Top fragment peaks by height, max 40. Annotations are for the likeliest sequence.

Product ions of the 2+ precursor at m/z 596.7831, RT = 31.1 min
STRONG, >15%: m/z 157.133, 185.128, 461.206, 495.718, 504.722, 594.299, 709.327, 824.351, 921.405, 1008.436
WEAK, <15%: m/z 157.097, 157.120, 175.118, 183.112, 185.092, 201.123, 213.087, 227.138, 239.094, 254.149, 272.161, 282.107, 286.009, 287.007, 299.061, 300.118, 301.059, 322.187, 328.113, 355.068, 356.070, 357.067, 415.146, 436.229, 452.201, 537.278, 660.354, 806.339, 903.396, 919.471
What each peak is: {"y1": 175.12, "y2": 322.19, "y3": 436.23, "y4": 537.28, "y5": 594.30, "y6": 709.33, "y7": 824.35, "y8": 921.41, "y8^2": 461.21, "y9": 1008.44, "y9^2": 504.72, "b2": 185.13, "b3": 272.16, "y7-18": 806.34, "y8-18": 903.40, "y8-18^2": 452.20, "y9-18^2": 495.72, "b3-18": 254.15, "a2": 157.13, "int. SP-28": 157.10, "int. LS-18": 183.11, "int. SP": 185.09, "int. LS": 201.12, "int. PD": 213.09, "int. SPD-18": 282.11, "int. SPD": 300.12, "int. PDD": 328.11, "int. SPDD": 415.15}
Proposed peptide: ALSPDDGTNFR
Chance of being right: 99%
Alternatives: none in contention
Calculated mass: 1191.5520 Da
Error: -0.3 ppm
Backbone bonds with an ion: 9 of 10
Protein match: UDP-N-acetylglucosamine--peptide N-acetylglucosaminyltransferase 110 kDa subunit (OGT, O15294)
Residues: 592-602

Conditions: The sample analysed here came from Homo sapiens. Fragmentation type: HCD.